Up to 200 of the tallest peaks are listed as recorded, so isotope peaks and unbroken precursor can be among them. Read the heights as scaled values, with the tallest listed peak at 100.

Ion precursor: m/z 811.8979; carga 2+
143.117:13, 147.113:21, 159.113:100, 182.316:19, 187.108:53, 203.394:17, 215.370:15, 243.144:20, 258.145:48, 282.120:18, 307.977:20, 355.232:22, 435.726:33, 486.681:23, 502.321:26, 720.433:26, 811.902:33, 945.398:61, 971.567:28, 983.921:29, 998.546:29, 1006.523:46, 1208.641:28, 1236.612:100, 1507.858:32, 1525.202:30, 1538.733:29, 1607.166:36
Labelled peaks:
147.113: y1
159.113: a2
187.108: b2
258.145: b3
502.321: y4
720.433: y6
811.902: parent(2+)
1006.523: y9
1236.612: y11
Candidate peptides:
1) SVAETENGDAFLELK (confident, 99%)
Molecular formula: C70H111N17O27
Precursor error: -1.4 ppm
Explained intensity: 47%
Cleavages seen: 7 of 14
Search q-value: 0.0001
From protein: Eukaryotic translation initiation factor 4E transporter (Eif4enif1, Q9EST3)
Location: 4-18

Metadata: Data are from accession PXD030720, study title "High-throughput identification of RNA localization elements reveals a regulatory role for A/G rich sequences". Sample from Mus musculus. The study identifies RNA sequence elements in mouse 3′ UTRs that direct transcripts to neurites, using a massively parallel reporter assay in neuronal cell lines. Proteins binding the identified localization elements were found by pull-down with desthiobiotinylated RNA probes from lysates of differentiated CAD or N2a cells, followed by LC-MS/MS. Protein cleavage by trypsin. Instrument | Q Exactive HF. The software merged each recognised isotope cluster into one peak at charge 1.